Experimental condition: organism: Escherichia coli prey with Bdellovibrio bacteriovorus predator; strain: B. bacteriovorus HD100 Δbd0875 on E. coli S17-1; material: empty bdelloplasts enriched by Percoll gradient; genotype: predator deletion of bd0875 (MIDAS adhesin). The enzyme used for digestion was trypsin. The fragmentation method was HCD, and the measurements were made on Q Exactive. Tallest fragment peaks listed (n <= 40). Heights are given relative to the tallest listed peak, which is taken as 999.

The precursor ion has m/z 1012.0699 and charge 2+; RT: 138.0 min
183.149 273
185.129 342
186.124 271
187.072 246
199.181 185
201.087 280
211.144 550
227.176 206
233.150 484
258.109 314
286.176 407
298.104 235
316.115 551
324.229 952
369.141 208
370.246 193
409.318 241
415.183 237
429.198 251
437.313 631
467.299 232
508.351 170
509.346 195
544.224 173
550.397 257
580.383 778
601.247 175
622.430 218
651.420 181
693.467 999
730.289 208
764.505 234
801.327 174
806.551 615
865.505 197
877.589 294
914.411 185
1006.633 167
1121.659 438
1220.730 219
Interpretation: AGKPLLIIAEDVEGEALATL
How sure: fairly confident, 90%
Share of listed intensity explained: 61%; Backbone bonds with an ion: 9 of 19; Measured neutral mass: 2022.125 Da; Peptide ends: one end was not made by the enzyme
Assignments:
233.150,y2
258.109,internal GEA
286.176,y3-H2O
298.104,internal AED-H2O
316.115,internal AED
324.229,internal PLL
415.183,internal AEDV
429.198,internal IAED
437.313,internal PLLI
467.299,b5
550.397,internal PLLII
580.383,b6
693.467,b7
806.551,b8
877.589,b9
1006.633,b10
1121.659,b11
1220.730,b12